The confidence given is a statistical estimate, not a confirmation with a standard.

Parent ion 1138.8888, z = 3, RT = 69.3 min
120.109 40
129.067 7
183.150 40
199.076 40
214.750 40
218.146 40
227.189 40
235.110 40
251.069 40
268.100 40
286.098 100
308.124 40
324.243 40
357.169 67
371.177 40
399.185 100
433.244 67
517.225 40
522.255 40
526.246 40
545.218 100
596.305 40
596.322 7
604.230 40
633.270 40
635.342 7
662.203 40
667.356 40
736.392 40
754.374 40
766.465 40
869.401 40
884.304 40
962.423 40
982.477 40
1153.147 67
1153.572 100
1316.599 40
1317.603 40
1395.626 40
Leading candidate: [Acetyl]-ENLYASQGGPIILSQIENEYGNIDSAYGSAAK (0.40); alternatively something unlisted (0.60)
Fragment annotation: 218.146 [y(2)+], 235.110 [internal YA], 268.100 [b(2)-H2O+], 286.098 [b(2)+], 308.124 [internal YGS], 399.185 [b(3)+], 433.244 [y(5)+], 545.218 [b(4)-NH3+], 596.305 [y(6)+], 633.270 [b(5)+], 667.356 [y(7)+], 736.392 [y(8)-H2O+], 754.374 [y(8)+], 869.401 [y(9)+], 962.423 [b(9)+], 982.477 [y(10)+], 1153.572 [y(12)+], 1316.599 [y(13)+], 1317.603 [y(13)+ 13C]

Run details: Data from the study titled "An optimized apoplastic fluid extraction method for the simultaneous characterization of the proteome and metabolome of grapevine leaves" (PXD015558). Species of origin: Vitis vinifera. Conditions of this sample: material: leaf apoplastic fluid; extract: apoplastic proteins, methanol/ammonium acetate precipitated, in-gel trypsin digest. The protein sample was treated with trypsin for digestion. The mass spectrometer used for acquisition was TripleTOF 6600.